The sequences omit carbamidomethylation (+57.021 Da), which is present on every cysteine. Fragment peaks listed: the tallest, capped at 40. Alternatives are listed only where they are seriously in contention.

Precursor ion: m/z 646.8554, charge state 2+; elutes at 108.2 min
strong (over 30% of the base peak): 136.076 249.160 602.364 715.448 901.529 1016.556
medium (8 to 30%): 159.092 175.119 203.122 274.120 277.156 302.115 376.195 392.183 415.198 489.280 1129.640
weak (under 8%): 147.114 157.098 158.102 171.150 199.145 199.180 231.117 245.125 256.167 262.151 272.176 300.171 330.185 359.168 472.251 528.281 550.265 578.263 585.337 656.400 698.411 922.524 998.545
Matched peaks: Imm-Y 136.076; Imm-W 159.092; y1 175.119; y2-NH3 245.125; a2 249.160; y2 262.151; internal WI-CO 272.176; internal DW-CO 274.120; b2 277.156; internal WI 300.171; internal DW 302.115; y3-NH3 359.168; y3 376.195; b3 392.183; internal LDW 415.198; y4-NH3 472.251; y4 489.280; internal LDWI 528.281; a4 550.265; b4 578.263; y5-NH3 585.337; y5 602.364; y6 715.448; y7 901.529; y8-H2O 998.545; y8 1016.556; y9 1129.640
Proposed peptide: YLDWILLNSR [99%]
Modified residues: none | Formula: C61H93N15O16 | Monoisotopic mass: 1291.6925 Da | Mass error: +2.9 ppm | Matched intensity: 90% | Measured neutral mass: 1291.696 Da | Residues the ladder does not order: none

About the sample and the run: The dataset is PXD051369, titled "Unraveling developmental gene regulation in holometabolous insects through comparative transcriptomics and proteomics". The specimen is from Bombyx mori. Experimental condition: material: whole animal; time: pupa, day 3 post-pupation; stage: pupa. Proteolytic enzyme: trypsin. The peptide ions were fragmented by HCD; the mass spectrometer was Orbitrap Exploris 480.